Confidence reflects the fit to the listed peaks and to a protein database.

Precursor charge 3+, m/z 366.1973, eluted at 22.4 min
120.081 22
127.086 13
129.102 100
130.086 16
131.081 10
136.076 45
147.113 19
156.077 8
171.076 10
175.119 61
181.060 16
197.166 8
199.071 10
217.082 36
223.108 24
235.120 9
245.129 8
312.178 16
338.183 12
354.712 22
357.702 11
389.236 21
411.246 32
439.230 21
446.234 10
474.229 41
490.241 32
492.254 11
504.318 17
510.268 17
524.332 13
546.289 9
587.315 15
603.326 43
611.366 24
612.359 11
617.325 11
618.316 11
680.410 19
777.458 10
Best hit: TRSELATYR (99%)
Theoretical neutral mass: 1095.5673 Da; Explained intensity: 30%; Neutral mass: 1095.570 Da
Ion assignments:
136.076 imm. Y
175.119 y1+
312.178 y5++
338.183 y2+
439.230 y3+
446.234 a4+
474.229 b4+
492.254 y4-H2O+
510.268 y4+
587.315 b5+

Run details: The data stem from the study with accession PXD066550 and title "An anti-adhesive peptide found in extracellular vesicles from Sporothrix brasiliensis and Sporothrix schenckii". This sample is of Sporothrix sp. origin. Enzyme: trypsin. Note that the data were acquired on Orbitrap Exploris 480 with HCD fragmentation.